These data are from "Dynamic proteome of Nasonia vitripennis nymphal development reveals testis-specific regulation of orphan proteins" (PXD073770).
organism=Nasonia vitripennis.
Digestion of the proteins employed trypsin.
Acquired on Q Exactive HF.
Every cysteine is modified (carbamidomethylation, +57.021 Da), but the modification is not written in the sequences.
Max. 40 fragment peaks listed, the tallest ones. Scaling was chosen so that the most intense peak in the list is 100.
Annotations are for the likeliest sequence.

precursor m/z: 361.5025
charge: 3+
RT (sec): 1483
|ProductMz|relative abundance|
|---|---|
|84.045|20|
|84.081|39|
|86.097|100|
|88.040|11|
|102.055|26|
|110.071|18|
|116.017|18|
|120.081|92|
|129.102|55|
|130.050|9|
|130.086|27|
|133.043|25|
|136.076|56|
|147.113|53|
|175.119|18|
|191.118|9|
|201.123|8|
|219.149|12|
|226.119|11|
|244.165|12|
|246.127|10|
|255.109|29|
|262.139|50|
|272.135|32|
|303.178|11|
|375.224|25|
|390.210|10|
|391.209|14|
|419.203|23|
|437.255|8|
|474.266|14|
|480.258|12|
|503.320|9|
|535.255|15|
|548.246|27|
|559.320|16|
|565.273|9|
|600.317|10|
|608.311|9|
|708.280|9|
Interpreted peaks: y1 = 147.113, y2 = 262.139, y3 = 375.224, y4 = 535.255, b2 = 272.135, b3 = 419.203, b4 = 548.246, b5 = 708.280, y1-18 = 129.102, y1-17 = 130.086, b2-17 = 255.109, a1 = 88.040, a3 = 391.209, imm E-18 = 84.045, imm K-17 = 84.081, imm L/I = 86.097, imm E = 102.055, imm F = 120.081, imm C(cam) = 133.043
Likeliest peptide: DRFECIDK, confident, 99%
PTMs: only the fixed ones
Error: -0.5 ppm
Intensity explained: 70%
Measured neutral mass: 1081.486 Da
Order taken from the database: D1-R2